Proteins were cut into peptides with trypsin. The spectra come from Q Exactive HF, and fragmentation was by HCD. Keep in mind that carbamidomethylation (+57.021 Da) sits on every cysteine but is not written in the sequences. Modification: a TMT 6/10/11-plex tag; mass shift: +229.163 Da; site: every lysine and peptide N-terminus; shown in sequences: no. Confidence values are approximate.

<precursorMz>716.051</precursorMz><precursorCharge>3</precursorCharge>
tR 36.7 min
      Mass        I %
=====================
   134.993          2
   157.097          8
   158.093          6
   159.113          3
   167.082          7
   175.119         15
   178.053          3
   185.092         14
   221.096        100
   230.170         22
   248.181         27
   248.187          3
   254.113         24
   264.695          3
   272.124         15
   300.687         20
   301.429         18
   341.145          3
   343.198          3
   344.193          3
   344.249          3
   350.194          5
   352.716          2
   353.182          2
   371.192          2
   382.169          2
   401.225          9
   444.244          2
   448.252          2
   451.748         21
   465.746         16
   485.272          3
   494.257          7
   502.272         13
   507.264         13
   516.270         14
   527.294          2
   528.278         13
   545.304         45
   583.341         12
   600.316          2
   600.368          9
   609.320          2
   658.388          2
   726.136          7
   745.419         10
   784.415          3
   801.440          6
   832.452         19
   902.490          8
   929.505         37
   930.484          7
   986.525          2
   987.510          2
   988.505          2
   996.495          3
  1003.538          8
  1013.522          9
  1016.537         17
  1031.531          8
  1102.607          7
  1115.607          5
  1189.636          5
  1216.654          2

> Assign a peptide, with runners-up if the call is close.
RVDSNETVSPSSLPSSVR
Reliability: 0.99
Runners-up: nothing close

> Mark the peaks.
545.304	y5
929.505	y9
254.113	internal SPS-H2O
230.170	intact tag
300.687	b3^2
832.452	y8
1016.537	y10
465.746	b6^2
272.124	internal SPS
175.119	y1
185.092	internal SP
516.270	b7^2
528.278	y5-NH3
507.264	b7-H2O^2
583.341	b3-NH3
745.419	y7
1013.522	b7-H2O
600.368	b3
401.225	b5^2
902.490	a6
1003.538	a7
157.097	internal SP-CO
1031.531	b7
167.082	internal SP-H2O
930.484	b6
801.440	b5
158.093	y1-NH3
1115.607	y11
344.193	y3-NH3
784.415	b5-NH3
658.388	y6
600.316	b9-H2O^2
448.252	y4
1216.654	y12
527.294	y5-H2O
609.320	b9^2
371.192	internal VSPS